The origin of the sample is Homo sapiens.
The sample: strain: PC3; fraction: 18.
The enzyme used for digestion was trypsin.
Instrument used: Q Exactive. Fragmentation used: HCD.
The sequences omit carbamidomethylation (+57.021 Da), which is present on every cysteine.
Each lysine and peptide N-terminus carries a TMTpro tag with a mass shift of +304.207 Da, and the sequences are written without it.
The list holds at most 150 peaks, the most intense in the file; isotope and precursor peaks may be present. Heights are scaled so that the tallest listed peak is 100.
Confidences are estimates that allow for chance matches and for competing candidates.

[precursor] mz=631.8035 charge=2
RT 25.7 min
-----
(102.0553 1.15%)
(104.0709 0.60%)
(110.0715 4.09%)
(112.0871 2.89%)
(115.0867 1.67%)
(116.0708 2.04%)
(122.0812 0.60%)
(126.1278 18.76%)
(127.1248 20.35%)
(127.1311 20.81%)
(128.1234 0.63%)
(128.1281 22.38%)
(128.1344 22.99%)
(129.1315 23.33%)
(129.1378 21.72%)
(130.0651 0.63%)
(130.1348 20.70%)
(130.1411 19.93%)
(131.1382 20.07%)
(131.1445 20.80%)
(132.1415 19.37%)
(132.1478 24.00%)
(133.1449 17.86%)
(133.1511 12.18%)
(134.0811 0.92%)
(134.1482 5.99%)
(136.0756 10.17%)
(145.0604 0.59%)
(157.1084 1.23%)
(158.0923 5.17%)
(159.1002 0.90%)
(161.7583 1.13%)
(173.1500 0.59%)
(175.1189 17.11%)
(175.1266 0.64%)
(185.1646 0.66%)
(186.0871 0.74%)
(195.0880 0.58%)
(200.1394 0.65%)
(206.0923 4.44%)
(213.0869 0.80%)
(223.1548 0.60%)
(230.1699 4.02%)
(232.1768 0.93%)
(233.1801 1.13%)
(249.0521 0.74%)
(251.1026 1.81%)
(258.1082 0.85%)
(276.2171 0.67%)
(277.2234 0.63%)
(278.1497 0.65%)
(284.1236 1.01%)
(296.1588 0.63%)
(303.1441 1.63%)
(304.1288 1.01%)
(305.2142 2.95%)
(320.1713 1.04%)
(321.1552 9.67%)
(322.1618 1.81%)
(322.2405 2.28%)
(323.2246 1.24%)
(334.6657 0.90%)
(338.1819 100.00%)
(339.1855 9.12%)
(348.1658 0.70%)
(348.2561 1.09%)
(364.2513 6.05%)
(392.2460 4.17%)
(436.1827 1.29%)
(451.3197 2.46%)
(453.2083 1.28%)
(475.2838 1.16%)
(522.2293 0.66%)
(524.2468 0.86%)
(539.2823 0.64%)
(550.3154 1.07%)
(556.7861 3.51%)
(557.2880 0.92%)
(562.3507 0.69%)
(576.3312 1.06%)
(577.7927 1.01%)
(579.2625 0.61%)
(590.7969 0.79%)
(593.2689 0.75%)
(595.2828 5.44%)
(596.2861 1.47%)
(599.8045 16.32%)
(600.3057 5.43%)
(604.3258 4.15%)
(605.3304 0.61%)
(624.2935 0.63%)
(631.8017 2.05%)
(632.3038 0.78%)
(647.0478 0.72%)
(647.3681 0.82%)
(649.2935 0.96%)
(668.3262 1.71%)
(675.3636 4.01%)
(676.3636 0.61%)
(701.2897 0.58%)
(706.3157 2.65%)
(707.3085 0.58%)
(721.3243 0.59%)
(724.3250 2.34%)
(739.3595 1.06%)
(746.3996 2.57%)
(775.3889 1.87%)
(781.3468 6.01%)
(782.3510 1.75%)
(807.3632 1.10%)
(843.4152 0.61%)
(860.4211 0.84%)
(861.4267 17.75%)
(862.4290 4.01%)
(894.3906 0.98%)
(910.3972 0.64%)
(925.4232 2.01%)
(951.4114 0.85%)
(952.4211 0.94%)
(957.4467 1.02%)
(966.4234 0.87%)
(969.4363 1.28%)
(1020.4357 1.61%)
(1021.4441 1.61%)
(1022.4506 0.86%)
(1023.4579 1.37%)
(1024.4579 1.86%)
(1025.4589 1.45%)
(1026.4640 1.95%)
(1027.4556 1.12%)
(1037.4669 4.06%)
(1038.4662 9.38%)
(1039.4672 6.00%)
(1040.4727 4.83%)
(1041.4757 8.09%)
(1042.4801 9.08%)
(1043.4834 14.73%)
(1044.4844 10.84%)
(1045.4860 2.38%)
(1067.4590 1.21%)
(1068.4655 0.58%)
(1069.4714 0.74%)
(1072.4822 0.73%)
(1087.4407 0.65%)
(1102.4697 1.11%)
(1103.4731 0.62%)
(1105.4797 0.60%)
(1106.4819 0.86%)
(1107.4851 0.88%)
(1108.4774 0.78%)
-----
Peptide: SM[Oxidation]EAADYR
How sure: 0.99
Molecular formula: C46[13C]7H84N12[15N]2O19S; Monoisotopic mass: 1261.5933 Da; Error: -0.7 ppm; Cleavages seen: 7 of 7; Source protein: Src substrate cortactin (CTTN, Q14247); Species: Homo sapiens; Measured neutral mass: 1261.592 Da
Identified fragments: 102.0553 immonium E, 112.0871 immonium R-NH3, 126.1278 reporter ion, 127.1248 reporter ion, 127.1311 reporter ion, 128.1234 reporter ion, 128.1281 reporter ion, 128.1344 reporter ion, 129.1315 reporter ion, 129.1378 reporter ion, 130.1348 reporter ion, 130.1411 reporter ion, 131.1382 reporter ion, 131.1445 reporter ion, 132.1415 reporter ion, 132.1478 reporter ion, 133.1449 reporter ion, 133.1511 reporter ion, 134.1482 reporter ion, 136.0756 immonium Y, 157.1084 y1-H2O, 158.0923 y1-NH3, 175.1189 y1, 258.1082 int(AAD), 305.2142 whole tag, 320.1713 y2-H2O, 321.1552 y2-NH3, 322.1618 y2-NH3 isotope, 338.1819 y2, 339.1855 y2 isotope, 364.2513 a1, 392.2460 b1, 436.1827 y7²⁺, 453.2083 y3, 475.2838 b2-CH4SO, 524.2468 y4, 539.2823 b2, 595.2828 y5, 596.2861 y5 isotope, 599.8045 p-CH4SO²⁺, 600.3057 p-CH4SO²⁺ isotope, 604.3258 b3-CH4SO, 605.3304 b3-CH4SO isotope, 631.8017 p²⁺, 632.3038 p²⁺ isotope, 668.3262 b3, 675.3636 b4-CH4SO, 676.3636 b4-CH4SO isotope, 706.3157 y6-H2O, 724.3250 y6, 739.3595 b4, 746.3996 b5-CH4SO, 807.3632 y7-CH4SO, 861.4267 b6-CH4SO, 862.4290 b6-CH4SO isotope, 925.4232 b6